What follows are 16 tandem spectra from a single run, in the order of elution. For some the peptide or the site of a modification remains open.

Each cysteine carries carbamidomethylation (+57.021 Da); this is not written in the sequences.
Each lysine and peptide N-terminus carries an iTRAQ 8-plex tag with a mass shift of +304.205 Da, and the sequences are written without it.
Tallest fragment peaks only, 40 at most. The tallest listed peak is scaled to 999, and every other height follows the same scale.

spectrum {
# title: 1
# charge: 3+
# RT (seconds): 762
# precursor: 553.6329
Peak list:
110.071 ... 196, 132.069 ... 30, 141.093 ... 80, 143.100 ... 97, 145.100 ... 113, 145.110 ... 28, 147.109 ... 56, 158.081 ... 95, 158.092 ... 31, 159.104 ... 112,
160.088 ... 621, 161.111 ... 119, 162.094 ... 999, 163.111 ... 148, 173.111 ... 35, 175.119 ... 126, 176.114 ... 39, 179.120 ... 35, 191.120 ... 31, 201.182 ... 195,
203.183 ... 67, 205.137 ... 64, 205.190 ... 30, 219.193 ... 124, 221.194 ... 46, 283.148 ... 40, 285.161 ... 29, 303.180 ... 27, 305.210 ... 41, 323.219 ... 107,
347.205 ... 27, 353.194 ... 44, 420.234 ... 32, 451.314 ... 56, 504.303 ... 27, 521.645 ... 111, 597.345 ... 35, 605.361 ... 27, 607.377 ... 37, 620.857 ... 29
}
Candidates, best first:
1. REN[+0.9840]TQQHITAR	unlikely, 25%
2. RENTQ[+0.9840]QHITAR	unlikely, 10%
3. RENTQQ[+0.9840]HITAR	unlikely, 5%
Measured neutral mass: 1657.877 Da
Marked peaks, taking the likeliest candidate: 110.071 = immonium H, 158.092 = y1-NH3, 175.119 = y1, 305.210 = intact tag, 347.205 = y3, 353.194 = b3²⁺, 597.345 = y5

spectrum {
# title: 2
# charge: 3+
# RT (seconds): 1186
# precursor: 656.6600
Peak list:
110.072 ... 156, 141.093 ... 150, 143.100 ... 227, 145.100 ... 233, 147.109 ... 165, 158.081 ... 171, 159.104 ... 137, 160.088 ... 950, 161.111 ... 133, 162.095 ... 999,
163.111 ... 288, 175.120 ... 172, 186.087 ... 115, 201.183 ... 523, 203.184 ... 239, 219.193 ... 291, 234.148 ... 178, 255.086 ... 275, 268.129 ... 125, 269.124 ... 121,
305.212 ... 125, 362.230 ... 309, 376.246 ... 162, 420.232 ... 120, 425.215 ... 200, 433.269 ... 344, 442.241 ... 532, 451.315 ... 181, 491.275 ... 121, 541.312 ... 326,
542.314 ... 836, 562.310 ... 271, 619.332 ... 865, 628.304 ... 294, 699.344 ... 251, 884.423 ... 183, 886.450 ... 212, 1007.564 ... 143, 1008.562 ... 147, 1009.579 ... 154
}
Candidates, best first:
1. GAEGPP[+15.9949]GPTGQAGEP[+15.9949]GPR	likely, 65%
Measured neutral mass: 1966.958 Da
Marked peaks: 175.120 = y1, 268.129 = internal GPP[+15.9949], 305.212 = intact tag, 362.230 = b1, 425.215 = y4-NH3, 433.269 = b2, 442.241 = y4, 562.310 = b3, 619.332 = b4, 628.304 = y6, 699.344 = y7, 884.423 = y9, 886.450 = b7

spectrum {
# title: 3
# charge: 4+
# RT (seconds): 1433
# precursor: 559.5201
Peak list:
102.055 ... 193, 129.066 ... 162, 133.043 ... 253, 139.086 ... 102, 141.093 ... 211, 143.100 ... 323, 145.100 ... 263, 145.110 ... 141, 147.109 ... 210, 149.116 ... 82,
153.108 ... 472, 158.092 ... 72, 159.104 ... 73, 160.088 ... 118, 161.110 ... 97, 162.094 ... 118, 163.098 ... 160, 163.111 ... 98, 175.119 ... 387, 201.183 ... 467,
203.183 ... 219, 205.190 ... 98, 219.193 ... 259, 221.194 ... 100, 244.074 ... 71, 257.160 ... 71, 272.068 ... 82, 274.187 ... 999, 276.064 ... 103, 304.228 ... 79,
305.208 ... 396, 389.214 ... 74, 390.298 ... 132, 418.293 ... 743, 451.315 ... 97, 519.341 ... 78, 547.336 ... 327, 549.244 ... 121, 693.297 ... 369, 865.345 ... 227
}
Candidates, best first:
1. IECDDKGDGSCDVR isolated at M+1	confident, 99%
Modifications: only the fixed ones; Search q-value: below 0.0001; Measured neutral mass: 2234.051 Da (M+1 peak)
Marked peaks: 102.055 = immonium E, 133.043 = immonium C(cam), 158.092 = y1-NH3, 175.119 = y1, 257.160 = y2-NH3, 274.187 = y2, 276.064 = internal CD, 389.214 = y3, 390.298 = a1, 418.293 = b1, 519.341 = a2, 547.336 = b2, 549.244 = y4, 693.297 = y6, 865.345 = y8

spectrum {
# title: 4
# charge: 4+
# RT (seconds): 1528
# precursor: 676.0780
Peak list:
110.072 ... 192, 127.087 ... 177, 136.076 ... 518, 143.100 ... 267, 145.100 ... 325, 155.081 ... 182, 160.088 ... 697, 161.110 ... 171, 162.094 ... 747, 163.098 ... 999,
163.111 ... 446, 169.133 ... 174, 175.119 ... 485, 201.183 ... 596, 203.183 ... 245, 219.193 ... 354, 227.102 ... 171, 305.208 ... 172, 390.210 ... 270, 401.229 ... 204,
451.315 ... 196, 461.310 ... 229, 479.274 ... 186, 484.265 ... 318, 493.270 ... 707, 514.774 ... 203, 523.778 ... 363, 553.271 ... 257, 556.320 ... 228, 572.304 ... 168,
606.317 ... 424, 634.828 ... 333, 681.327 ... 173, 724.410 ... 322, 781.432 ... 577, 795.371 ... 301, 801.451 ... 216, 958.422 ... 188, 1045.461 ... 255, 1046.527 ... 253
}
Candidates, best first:
1. RPGGEPSPEGTTGQSYNQYSQR isolated at M+1	confident, 98%
Modifications: only the fixed ones; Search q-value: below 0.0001; Measured neutral mass: 2700.283 Da (M+1 peak)
Marked peaks: 136.076 = immonium Y, 175.119 = y1, 390.210 = y3, 401.229 = b5²⁺, 461.310 = b1, 484.265 = b7-H2O²⁺, 493.270 = b7²⁺, 553.271 = y4, 606.317 = b9²⁺, 634.828 = b10²⁺, 681.327 = y5, 795.371 = y6, 801.451 = b5, 958.422 = y7, 1045.461 = y8

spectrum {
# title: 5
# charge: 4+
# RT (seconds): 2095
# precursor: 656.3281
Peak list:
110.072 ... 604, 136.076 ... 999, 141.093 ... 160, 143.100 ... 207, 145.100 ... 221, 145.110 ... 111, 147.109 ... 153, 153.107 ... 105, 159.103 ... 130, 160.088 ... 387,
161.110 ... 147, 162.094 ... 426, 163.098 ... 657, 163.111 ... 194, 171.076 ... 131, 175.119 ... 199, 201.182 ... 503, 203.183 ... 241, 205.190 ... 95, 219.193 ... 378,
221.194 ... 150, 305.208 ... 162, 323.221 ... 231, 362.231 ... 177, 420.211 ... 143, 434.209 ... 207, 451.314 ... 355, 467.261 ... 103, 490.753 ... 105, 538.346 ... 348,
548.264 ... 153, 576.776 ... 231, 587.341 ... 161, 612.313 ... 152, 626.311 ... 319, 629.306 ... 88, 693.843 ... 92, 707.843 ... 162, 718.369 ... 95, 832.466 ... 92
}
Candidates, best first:
1. CHAGHLN[+0.9840]GVYYQGGTYSK isolated at M+1	unlikely, 30%
Measured neutral mass: 2621.283 Da (M+1 peak)
Marked peaks: 110.072 = immonium H, 136.076 = immonium Y, 305.208 = intact tag, 434.209 = b5²⁺, 451.314 = y1, 490.753 = b6²⁺, 538.346 = y2, 548.264 = b7²⁺, 576.776 = b8²⁺, 626.311 = b9²⁺, 707.843 = b10²⁺

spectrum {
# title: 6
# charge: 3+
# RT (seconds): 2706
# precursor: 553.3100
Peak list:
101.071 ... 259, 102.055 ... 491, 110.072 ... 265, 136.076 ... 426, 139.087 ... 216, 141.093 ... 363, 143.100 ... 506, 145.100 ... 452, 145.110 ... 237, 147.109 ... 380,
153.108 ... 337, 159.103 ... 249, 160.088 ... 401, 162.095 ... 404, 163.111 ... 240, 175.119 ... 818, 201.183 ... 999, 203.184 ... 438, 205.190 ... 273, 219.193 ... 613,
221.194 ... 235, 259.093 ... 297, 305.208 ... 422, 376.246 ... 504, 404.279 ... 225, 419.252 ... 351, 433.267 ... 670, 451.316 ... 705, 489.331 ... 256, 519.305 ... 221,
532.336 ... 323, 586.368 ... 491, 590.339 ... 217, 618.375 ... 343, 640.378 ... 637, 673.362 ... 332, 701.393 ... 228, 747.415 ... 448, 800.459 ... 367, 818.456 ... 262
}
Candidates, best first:
1. ALEEAMEQK isolated at M+1	likely, 80%
Measured neutral mass: 1656.908 Da (M+1 peak)
Marked peaks: 101.071 = immonium Q, 102.055 = immonium E, 376.246 = b1, 451.316 = y1, 489.331 = b2, 618.375 = b3, 747.415 = b4, 818.456 = b5

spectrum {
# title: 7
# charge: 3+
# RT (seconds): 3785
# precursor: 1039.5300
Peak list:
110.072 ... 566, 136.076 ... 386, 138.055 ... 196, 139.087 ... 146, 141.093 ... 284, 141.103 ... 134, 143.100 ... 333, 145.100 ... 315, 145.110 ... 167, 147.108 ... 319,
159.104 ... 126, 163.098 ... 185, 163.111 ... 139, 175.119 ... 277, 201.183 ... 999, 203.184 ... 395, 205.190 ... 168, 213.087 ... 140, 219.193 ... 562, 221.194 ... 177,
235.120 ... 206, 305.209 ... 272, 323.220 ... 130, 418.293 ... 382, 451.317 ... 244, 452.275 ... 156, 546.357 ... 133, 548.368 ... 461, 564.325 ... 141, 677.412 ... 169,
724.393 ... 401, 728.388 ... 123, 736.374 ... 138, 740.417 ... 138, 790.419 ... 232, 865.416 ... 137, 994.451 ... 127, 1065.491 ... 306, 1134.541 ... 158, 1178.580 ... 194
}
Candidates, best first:
1. LQEDKEQMAQQLAEETQGFQR isolated at M+1	likely, 65%
2. LQEDKEQMAQQ[+0.9840]LAEETQGFQR	unlikely, 15%
3. LQEDKEQMAQ[+0.9840]QLAEETQGFQR	unlikely, 15%
Measured neutral mass: 3115.568 Da (M+1 peak)
Marked peaks, taking the likeliest candidate: 175.119 = y1, 418.293 = b1, 546.357 = b2, 736.374 = y6, 740.417 = b7²⁺, 790.419 = b4, 865.416 = y7, 994.451 = y8, 1065.491 = y9, 1178.580 = y10

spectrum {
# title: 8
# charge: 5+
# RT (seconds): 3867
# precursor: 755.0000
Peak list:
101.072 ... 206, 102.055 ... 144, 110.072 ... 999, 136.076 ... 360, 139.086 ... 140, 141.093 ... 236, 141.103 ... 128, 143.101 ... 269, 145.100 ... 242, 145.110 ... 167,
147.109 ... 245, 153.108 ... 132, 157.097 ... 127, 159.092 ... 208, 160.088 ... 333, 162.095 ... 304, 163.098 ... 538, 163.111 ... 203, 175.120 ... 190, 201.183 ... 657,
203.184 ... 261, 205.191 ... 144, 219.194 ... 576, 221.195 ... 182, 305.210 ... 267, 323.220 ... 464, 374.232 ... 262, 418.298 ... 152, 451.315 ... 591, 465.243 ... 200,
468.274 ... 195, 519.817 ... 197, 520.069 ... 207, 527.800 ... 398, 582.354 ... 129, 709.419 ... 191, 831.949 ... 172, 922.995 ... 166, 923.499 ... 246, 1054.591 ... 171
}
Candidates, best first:
1. YIQVVYLHNNNISVVGSSDFCPPGHNTK isolated at M+3	possible, 55%
Measured neutral mass: 3769.964 Da (M+3 peak)
Marked peaks: 101.072 = immonium Q, 110.072 = immonium H, 136.076 = immonium Y, 305.210 = intact tag, 451.315 = y1, 468.274 = b1, 527.800 = y7²⁺, 709.419 = b3, 831.949 = b11²⁺, 922.995 = b13-H2O²⁺, 923.499 = b13-NH3²⁺, 1054.591 = y7

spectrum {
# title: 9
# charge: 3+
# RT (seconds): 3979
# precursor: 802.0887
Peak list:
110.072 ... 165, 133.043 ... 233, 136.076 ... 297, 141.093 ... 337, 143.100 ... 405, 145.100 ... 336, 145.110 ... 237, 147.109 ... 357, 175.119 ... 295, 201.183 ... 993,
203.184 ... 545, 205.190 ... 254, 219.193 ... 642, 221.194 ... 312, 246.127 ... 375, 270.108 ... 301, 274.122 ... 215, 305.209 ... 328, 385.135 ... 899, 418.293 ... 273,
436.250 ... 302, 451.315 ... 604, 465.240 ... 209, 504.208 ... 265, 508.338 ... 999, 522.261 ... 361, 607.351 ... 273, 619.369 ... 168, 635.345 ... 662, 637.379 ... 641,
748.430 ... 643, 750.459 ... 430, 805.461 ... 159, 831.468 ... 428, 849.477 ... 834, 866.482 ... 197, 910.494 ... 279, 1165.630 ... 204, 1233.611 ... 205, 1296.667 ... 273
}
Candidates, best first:
1. CGILTPGDDFLCLEGK isolated at M+1	confident, 99%
Modifications: only the fixed ones; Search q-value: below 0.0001; Measured neutral mass: 2403.244 Da (M+1 peak)
Marked peaks: 133.043 = immonium C(cam), 246.127 = internal LC-CO, 270.108 = internal PGD, 274.122 = internal LC, 305.209 = intact tag, 385.135 = internal PGDD, 451.315 = y1, 465.240 = b1, 508.338 = y2, 522.261 = b2, 607.351 = a3, 619.369 = y3-H2O, 635.345 = b3, 637.379 = y3, 748.430 = b4, 750.459 = y4, 831.468 = b5-H2O, 849.477 = b5, 910.494 = y5, 1233.611 = b9

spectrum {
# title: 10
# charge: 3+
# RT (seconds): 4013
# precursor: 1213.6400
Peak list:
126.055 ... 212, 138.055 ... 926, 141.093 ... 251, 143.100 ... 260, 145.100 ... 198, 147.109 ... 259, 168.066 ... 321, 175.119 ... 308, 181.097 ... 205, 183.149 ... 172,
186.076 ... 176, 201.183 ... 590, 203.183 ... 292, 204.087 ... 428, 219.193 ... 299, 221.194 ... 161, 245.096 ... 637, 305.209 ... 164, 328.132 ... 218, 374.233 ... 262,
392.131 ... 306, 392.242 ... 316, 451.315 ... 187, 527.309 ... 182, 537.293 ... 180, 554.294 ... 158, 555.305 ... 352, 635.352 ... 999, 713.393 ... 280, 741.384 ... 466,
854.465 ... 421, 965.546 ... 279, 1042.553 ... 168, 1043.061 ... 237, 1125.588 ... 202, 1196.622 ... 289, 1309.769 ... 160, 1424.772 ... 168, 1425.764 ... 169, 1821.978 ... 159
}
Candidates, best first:
1. LNWEAPPGAFDSFLLRFGVPSPSTLEPHPR	unlikely, 25%
2. LCGKMEPQDSSLEICVESLSSLLK isolated at M+3	unlikely, 20%
3. LCGKMEPQ[+0.9840]DSSLEICVESLSSLLK isolated at M+2	unlikely, 15%
Measured neutral mass: 3637.898 Da
Marked peaks, taking the likeliest candidate: 175.119 = y1

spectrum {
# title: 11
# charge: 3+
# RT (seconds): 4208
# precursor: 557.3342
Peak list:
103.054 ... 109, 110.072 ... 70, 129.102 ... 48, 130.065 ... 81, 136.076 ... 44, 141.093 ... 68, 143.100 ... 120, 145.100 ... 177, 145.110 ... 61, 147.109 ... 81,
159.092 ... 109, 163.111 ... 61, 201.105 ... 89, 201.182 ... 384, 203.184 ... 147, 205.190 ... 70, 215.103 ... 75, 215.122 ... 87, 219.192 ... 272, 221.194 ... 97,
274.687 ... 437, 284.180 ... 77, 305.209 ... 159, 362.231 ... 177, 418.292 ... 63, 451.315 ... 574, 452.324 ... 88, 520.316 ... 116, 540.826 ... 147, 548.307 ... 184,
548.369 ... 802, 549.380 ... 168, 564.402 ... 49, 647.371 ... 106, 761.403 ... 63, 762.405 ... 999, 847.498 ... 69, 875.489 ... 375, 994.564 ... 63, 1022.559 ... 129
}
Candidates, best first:
1. GWVDLFVPK isolated at M+1	confident, 99%
Modifications: only the fixed ones; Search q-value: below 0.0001; Measured neutral mass: 1668.981 Da (M+1 peak)
Marked peaks: 159.092 = immonium W, 215.103 = internal VD, 274.687 = y2²⁺, 305.209 = intact tag, 362.231 = b1, 451.315 = y1, 520.316 = a2, 548.307 = b2, 548.369 = y2, 647.371 = b3, 762.405 = b4, 875.489 = b5, 994.564 = a6, 1022.559 = b6

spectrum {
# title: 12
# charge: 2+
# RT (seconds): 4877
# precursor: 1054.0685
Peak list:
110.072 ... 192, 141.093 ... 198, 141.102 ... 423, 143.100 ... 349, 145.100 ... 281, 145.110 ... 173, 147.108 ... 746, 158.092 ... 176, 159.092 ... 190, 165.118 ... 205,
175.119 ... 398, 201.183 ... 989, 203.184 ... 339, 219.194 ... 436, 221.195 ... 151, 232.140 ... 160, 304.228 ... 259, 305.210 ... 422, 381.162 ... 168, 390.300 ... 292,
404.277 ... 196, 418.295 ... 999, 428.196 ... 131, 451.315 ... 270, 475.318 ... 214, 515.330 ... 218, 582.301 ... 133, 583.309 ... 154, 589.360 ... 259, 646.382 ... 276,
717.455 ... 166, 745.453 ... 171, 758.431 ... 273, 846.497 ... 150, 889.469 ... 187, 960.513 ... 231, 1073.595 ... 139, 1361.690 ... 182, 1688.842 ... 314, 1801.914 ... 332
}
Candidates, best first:
1. LGNGVQCLAMGWGLLGR isolated at M+1	confident, 99%
Modifications: only the fixed ones; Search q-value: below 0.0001; Measured neutral mass: 2106.122 Da (M+1 peak)
Marked peaks: 158.092 = y1-NH3, 159.092 = immonium W, 175.119 = y1, 232.140 = y2, 305.210 = intact tag, 390.300 = a1, 418.295 = b1, 475.318 = b2, 515.330 = y5, 589.360 = b3, 646.382 = b4, 717.455 = a5, 745.453 = b5, 758.431 = y7, 889.469 = y8, 960.513 = y9, 1073.595 = y10, 1361.690 = y12, 1688.842 = y16

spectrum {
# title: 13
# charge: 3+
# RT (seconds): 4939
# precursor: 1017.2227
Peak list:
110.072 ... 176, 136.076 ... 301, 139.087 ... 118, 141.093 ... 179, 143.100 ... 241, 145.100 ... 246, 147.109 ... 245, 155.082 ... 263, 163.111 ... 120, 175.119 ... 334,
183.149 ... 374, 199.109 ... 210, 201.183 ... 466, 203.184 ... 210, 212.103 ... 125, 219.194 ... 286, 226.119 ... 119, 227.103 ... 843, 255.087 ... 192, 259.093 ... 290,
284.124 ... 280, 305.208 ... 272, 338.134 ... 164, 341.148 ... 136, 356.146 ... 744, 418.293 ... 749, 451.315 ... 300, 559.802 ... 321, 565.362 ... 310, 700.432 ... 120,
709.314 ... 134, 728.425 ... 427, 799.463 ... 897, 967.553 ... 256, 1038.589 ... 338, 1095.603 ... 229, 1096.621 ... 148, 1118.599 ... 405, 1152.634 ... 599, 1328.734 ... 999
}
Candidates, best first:
1. LFYAPAAGGPEELVPIPGNTNYAILR isolated at M+2	probable, 90%
Modifications: only the fixed ones; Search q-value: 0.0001; Measured neutral mass: 3048.646 Da (M+2 peak)
Marked peaks: 136.076 = immonium Y, 155.082 = internal GP, 175.119 = y1, 199.109 = internal PE-CO, 212.103 = internal GGP, 227.103 = internal PE, 259.093 = internal EE, 284.124 = internal GPE, 338.134 = internal PEE-H2O, 356.146 = internal PEE, 418.293 = b1, 559.802 = y10²⁺, 565.362 = b2, 700.432 = a3, 728.425 = b3, 799.463 = b4, 967.553 = b6, 1038.589 = b7, 1095.603 = b8, 1118.599 = y10, 1152.634 = b9, 1328.734 = y12

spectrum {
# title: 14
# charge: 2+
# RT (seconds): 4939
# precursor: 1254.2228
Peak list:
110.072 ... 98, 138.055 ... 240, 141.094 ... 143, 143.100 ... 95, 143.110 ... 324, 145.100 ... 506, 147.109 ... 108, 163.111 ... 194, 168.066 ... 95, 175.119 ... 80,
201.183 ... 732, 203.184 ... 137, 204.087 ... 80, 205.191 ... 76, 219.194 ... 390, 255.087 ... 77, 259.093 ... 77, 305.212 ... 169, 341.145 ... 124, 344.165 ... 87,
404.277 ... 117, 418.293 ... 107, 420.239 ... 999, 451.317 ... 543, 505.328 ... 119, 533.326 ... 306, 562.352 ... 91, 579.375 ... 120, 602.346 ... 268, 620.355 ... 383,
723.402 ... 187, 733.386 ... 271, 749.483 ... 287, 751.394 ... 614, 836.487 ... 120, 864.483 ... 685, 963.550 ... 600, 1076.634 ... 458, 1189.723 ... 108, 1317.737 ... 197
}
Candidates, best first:
1. DLSMIVLLPNEIDGLQK isolated at M+1	confident, 99%
Modifications: only the fixed ones; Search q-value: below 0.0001; Measured neutral mass: 2506.431 Da (M+1 peak)
Marked peaks: 305.212 = intact tag, 341.145 = internal PNE, 420.239 = b1, 451.317 = y1, 505.328 = a2, 533.326 = b2, 562.352 = y2-NH3, 579.375 = y2, 602.346 = b3-H2O, 620.355 = b3, 723.402 = a4, 733.386 = b4-H2O, 749.483 = y4, 751.394 = b4, 836.487 = a5, 864.483 = b5, 963.550 = b6, 1076.634 = b7, 1189.723 = b8, 1317.737 = y9

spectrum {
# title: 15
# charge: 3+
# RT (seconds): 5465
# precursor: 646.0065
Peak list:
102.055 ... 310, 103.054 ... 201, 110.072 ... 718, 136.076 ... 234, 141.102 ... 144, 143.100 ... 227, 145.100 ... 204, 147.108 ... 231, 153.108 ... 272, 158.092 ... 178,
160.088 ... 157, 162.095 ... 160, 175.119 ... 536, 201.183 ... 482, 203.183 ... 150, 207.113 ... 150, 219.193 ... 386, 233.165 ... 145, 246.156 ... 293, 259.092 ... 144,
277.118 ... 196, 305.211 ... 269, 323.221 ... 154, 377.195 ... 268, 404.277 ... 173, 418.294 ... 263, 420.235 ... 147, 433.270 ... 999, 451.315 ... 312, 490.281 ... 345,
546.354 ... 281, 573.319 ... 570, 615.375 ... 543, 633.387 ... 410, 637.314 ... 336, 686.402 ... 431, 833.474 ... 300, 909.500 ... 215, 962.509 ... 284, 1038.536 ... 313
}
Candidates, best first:
1. QLSFEEFIM[+15.9949]LMAR isolated at M+1	confident, 99%
Modifications: oxidation on M9; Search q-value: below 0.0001; Measured neutral mass: 1934.998 Da (M+1 peak)
Marked peaks: 102.055 = immonium E, 158.092 = y1-NH3, 175.119 = y1, 246.156 = y2, 305.211 = intact tag, 377.195 = y3, 433.270 = b1, 490.281 = y4, 546.354 = b2, 573.319 = y5-CH4SO, 615.375 = b3-H2O, 633.387 = b3, 637.314 = y5, 686.402 = y6-CH4SO, 833.474 = y7-CH4SO, 909.500 = b5, 962.509 = y8-CH4SO, 1038.536 = b6

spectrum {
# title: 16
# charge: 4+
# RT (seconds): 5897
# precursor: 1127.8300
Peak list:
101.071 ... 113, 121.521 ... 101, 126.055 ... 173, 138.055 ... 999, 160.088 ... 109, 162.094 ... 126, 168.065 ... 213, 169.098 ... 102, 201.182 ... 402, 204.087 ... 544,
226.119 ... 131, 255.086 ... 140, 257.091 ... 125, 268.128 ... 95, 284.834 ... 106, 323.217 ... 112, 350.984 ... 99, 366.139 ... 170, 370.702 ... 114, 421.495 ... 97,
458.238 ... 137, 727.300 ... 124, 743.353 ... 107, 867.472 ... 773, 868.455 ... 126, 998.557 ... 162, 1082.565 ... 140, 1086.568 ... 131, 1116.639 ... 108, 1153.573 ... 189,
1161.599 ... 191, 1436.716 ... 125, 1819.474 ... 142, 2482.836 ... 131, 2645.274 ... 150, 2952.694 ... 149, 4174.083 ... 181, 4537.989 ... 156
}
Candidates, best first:
1. YTLSYTAGPQGSPLSDPDVQITGNNIM[+15.9949]LVASQPALQGPER isolated at M+2	unlikely, 30%
2. YTLSYTAGPQGSPLSDP[+15.9949]DVQITGNNIMLVASQPALQGPER isolated at M+2	unlikely, 5%
3. YTLSYTAGP[+15.9949]QGSPLSDPDVQITGNNIMLVASQPALQGPER isolated at M+2	unlikely, 5%
4. YTLSYTAGPQGSP[+15.9949]LSDPDVQITGNNIMLVASQPALQGPER isolated at M+2	unlikely, 5%
Measured neutral mass: 4507.291 Da (M+2 peak)
Marked peaks, taking the likeliest candidate: 101.071 = immonium Q, 226.119 = internal AGP, 458.238 = y4, 867.472 = y8, 1082.565 = y10, 1086.568 = b7-H2O, 1161.599 = b8

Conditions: Source organism: Homo sapiens. Sample details: material: uterosacral ligament connective tissue. Enzyme used for proteolysis: trypsin. Which instrument? Q Exactive.